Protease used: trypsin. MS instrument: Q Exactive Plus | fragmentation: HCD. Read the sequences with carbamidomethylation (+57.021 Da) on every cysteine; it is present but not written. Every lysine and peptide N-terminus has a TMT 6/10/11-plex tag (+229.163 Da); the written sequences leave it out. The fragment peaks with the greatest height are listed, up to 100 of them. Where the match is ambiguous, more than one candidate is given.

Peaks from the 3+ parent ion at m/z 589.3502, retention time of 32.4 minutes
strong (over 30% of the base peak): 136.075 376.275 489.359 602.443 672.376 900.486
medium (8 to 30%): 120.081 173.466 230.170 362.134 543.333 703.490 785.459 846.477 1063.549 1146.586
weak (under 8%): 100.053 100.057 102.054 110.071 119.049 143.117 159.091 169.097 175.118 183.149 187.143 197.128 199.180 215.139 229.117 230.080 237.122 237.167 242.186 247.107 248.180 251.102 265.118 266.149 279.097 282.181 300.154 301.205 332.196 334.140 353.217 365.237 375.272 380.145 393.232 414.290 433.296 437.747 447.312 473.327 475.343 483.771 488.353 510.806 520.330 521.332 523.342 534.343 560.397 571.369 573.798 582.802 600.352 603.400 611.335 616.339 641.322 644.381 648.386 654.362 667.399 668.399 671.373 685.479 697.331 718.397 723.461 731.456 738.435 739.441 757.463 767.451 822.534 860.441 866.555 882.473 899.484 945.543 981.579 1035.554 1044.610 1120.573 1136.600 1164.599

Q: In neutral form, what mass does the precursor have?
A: Evaluating 3 × (m/z − 1.00728) gives 1765.029 Da.

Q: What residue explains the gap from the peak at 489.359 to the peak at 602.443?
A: The peaks are 113.084 apart, matching leucine or isoleucine (L/I) with residue mass 113.084.

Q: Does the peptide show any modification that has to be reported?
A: Yes. Present: deamidation on N6.

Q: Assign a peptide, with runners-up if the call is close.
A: ALEELN[Deamidated]YTLIK - 99%

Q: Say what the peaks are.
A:
102.054  imm(E)
136.075  imm(Y)
187.143  TL-CO internal
197.128  TL-H2O internal
215.139  TL internal
229.117  LN[Deamidated] internal
230.170  cleaved tag
237.122  YT-CO internal
247.107  YT-H2O internal
251.102  N[Deamidated]Y-CO internal
265.118  YT internal
279.097  N[Deamidated]Y internal
301.205  b1
362.134  N[Deamidated]YT-H2O internal
376.275  y1
380.145  N[Deamidated]YT internal
414.290  b2
489.359  y2
543.333  b3
602.443  y3
644.381  a4
654.362  b4-H2O
672.376  b4
685.479  y4-H2O
703.490  y4
757.463  a5
767.451  b5-H2O
785.459  b5
866.555  y5
882.473  b6-H2O
900.486  b6
981.579  y6
1035.554  a7
1063.549  b7
1136.600  a8
1146.586  b8-H2O
1164.599  b8

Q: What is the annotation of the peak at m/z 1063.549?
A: You are looking at b7 at m/z 1063.549, which corresponds to the first 7 residues (ALEELNY), charge 1+.

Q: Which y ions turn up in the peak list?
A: y1, y2, y3, y4, y5 and y6.